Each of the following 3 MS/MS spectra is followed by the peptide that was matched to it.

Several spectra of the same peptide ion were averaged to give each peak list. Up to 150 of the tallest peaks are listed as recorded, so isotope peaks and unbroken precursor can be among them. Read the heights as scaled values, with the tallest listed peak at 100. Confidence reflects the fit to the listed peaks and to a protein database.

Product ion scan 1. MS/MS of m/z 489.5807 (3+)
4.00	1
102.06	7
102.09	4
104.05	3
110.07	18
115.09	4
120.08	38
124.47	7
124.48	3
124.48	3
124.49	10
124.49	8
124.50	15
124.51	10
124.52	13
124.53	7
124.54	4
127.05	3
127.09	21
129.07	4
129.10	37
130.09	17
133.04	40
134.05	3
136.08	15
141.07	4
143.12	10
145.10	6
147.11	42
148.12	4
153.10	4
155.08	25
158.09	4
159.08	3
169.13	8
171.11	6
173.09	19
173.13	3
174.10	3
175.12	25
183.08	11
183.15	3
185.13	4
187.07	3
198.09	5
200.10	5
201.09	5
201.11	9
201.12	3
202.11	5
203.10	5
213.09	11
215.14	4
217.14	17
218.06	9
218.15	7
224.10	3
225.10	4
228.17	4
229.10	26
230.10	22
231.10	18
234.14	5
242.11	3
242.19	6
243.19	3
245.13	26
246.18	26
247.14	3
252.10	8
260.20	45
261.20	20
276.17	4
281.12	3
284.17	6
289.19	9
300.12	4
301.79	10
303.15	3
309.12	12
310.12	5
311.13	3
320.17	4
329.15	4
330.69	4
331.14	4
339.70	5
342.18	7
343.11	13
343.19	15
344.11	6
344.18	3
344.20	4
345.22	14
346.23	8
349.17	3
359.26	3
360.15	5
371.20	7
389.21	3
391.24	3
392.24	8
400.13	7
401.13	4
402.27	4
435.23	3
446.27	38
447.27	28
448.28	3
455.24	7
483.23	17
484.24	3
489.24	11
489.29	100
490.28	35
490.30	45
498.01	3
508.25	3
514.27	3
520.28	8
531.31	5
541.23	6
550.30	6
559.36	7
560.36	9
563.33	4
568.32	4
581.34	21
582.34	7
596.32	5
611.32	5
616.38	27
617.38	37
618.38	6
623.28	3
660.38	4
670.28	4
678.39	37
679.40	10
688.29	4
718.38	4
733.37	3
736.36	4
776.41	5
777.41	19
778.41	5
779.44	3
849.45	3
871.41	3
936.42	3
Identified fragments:
ion	m/z
immonium H	110.07
immonium F	120.08
a2	127.09
y1-H2O	129.10
y1-NH3	130.09
y1	147.11
y1 iso1	148.12
b2	155.08
b3-H2O	224.10
b3	242.11
y2	284.17
internal SPD	300.12
b4-H2O	311.13
b4	329.15
y6-H2O++	330.69
y6++	339.70
internal PDF	360.15
y3	371.20
internal PLSH	435.23
b6	541.23
y5-H2O	563.33
y5	581.34
y5 iso1	582.34
y6-H2O	660.38
b7-H2O	670.28
y6	678.39
y6 iso1	679.40
b7	688.29
y7	779.44
Rank 1: GPSSPDFTPPLSHK
Certainty: 0.99

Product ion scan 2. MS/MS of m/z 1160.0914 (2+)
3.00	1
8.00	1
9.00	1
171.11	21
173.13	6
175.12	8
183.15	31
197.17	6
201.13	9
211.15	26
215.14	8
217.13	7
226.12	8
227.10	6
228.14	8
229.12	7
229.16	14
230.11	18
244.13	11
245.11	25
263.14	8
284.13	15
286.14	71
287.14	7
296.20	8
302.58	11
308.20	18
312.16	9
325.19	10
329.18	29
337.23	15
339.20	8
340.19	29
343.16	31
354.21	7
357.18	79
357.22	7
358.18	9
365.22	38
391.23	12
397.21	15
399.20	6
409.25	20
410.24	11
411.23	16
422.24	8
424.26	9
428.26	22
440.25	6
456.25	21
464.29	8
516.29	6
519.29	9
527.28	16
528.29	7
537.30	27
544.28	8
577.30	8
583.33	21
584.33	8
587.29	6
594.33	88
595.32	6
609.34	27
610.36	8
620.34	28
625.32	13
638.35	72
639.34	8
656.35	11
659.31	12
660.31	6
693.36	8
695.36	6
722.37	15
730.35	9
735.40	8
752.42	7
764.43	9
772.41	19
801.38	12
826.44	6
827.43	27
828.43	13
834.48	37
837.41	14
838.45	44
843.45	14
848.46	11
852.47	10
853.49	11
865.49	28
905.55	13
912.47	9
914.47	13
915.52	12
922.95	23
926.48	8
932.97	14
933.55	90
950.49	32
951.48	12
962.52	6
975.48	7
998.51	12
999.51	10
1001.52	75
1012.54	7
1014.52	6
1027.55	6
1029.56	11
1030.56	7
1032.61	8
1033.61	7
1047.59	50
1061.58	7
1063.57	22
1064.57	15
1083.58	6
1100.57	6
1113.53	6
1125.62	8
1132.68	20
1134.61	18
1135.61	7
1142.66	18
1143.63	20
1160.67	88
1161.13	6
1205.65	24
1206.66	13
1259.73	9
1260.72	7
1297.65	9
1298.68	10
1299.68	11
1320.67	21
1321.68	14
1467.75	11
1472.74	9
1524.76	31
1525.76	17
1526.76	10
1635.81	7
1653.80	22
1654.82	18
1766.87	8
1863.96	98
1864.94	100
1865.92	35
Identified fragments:
ion	m/z
b2	171.11
b3	286.14
b3 iso1	287.14
a4	329.18
internal PIE	340.19
b4	357.18
b4 iso1	358.18
internal PIEG	397.21
a5	428.26
b5	456.25
y4	464.29
internal PIEGF	544.28
y11-H2O++	594.33
internal PIEGFD	659.31
internal PIEGFD iso1	660.31
y6	722.37
y7	837.41
y8	950.49
y8 iso1	951.48
y9	1063.57
y9 iso1	1064.57
y10	1134.61
y10 iso1	1135.61
y11	1205.65
y11 iso1	1206.66
y12	1320.67
y12 iso1	1321.68
y13	1467.75
y14	1524.76
y14 iso1	1525.76
y14 iso2	1526.76
y15-H2O	1635.81
y15	1653.80
y15 iso1	1654.82
y16	1766.87
y17	1863.96
y17 iso1	1864.94
y17 iso2	1865.92
Rank 1: GLDAVPIEGFDAAILDEEFGLK
Certainty: 0.99

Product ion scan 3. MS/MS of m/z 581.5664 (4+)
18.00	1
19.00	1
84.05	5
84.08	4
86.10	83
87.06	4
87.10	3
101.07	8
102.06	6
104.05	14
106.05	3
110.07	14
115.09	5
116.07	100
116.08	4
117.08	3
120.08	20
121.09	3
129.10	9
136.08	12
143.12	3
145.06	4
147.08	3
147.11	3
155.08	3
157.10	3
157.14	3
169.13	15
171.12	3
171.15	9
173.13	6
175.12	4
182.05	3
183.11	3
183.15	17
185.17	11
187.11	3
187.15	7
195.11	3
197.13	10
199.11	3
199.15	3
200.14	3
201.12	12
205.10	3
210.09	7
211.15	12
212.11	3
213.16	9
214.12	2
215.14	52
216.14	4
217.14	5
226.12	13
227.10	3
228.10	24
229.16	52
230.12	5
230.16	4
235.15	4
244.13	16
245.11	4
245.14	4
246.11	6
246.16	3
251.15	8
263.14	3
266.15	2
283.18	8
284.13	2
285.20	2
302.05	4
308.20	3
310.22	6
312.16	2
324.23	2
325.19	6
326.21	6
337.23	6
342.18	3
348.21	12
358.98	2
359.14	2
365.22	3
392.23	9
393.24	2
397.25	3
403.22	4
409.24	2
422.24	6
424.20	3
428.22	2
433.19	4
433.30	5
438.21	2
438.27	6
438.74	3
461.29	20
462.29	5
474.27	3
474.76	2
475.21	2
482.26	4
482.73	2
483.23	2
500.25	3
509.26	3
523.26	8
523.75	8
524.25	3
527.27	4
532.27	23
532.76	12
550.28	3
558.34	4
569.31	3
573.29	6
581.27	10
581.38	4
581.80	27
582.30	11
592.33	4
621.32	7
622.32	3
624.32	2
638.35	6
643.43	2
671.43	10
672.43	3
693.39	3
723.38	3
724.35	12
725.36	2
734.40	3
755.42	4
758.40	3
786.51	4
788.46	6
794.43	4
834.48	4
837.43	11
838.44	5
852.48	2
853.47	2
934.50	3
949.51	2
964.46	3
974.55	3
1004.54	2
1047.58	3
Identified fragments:
ion	m/z
immonium K-NH3	84.08
immonium L/I	86.10
immonium N	87.06
immonium L/I iso1	87.10
immonium M	104.05
immonium H	110.07
y1-H2O	129.10
y1	147.11
b8++	403.22
b9++	438.74
b5-H2O	532.27
b5	550.28
b6	621.32
b6 iso1	622.32
b7	734.40
y8	788.46
y10	974.55
Rank 1: HNIANALAAAALSMSVGATLDAIK
Certainty: 0.90

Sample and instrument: Organism(s): Escherichia coli. The method of fragmentation was HCD.